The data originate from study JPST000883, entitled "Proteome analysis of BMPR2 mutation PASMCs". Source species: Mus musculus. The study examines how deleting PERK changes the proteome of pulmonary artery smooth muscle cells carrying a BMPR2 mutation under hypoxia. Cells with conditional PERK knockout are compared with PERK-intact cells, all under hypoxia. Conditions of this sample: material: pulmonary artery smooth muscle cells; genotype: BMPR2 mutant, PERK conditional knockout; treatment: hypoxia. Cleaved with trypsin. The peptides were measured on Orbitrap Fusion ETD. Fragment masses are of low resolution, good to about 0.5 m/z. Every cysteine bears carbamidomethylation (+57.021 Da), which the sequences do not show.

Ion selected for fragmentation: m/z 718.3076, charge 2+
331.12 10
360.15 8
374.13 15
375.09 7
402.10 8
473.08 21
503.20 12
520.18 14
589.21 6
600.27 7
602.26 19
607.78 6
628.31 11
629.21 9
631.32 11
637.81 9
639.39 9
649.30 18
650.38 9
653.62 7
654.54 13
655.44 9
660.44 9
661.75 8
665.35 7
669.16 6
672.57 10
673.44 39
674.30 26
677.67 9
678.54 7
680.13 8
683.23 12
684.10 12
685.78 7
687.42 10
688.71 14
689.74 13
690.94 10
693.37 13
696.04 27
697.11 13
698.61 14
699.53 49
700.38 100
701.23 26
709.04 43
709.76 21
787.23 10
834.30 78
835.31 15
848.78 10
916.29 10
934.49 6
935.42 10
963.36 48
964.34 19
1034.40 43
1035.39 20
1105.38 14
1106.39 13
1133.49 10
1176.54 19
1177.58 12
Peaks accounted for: {"y4": 360.15, "y5 +C": 520.18, "y6 +E": 649.30, "y8 +GQ": 834.30, "y9 +E": 963.36, "y10 +A": 1034.40, "y11 +A": 1105.38, "y12 +A": 1176.54, "y12++": 589.21, "b3 +VCA": 331.12, "b4 +A": 402.10, "b6 +AE": 602.26, "b8 +GQ": 787.23, "b9 +E": 916.29, "b11 +CG": 1133.49, "y5-NH3": 503.20, "a4": 374.13, "prec-H2O++": 709.04, "y6 M+1": 650.38, "y8 M+1": 835.31, "y9 M+1": 964.34, "y10 M+1": 1035.39, "y12 M+1": 1177.58}
Rank 1: VCAAAEGQECGGAR (99%)
Molecular formula: C54H90N20O22S2; Error: +1.8 ppm; Matched intensity: 42%; Cleavages seen: 9 of 13; Source protein: Serine protease HTRA4 (Htra4, A2RT60); Taxon: Mus musculus; Measured neutral mass: 1434.601 Da; Residues whose order the peaks leave open: V1-C2, G7-Q8, G12-R14